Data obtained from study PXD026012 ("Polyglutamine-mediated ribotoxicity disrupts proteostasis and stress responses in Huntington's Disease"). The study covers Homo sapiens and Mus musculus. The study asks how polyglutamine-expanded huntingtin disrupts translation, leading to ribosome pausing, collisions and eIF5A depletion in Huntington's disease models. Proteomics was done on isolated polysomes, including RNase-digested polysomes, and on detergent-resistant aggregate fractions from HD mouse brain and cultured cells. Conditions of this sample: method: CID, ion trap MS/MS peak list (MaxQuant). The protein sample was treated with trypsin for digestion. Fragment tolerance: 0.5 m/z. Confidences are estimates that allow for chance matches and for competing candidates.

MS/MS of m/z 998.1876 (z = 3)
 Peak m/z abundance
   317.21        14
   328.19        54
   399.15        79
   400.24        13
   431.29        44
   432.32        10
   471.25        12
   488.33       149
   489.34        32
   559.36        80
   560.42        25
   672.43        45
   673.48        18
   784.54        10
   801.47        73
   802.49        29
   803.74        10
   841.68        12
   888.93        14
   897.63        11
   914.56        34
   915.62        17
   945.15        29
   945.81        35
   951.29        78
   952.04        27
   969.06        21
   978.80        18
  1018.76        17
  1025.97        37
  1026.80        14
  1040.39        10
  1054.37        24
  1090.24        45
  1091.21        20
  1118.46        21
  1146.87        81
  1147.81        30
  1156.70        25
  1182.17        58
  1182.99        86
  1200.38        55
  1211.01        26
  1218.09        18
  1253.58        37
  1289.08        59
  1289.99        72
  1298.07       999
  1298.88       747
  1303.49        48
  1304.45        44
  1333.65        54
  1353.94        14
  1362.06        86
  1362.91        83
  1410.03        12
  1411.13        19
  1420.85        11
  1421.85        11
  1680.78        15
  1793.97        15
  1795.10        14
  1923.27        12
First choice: [+43.0058]-VGAGAPVYM[+15.9949]AAVLEYLTAEILELAGNAAR, good, 85%
Modified residues: carbamylation on the N-terminus and oxidation on M9 | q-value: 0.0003 | Neutral mass: 2991.541 Da
Ion assignments: 317.21 y3; 431.29 y4; 488.33 y5; 559.36 y6; 672.43 y7; 801.47 y8; 914.56 y9; 1156.70 y11; 1298.07 y24 2+; 1362.06 y26 2+; 328.19 b4; 399.15 b5; 400.24 b5 isotope; 432.32 y4 isotope; 489.34 y5 isotope; 560.42 y6 isotope; 673.48 y7 isotope; 802.49 y8 isotope; 915.62 y9 isotope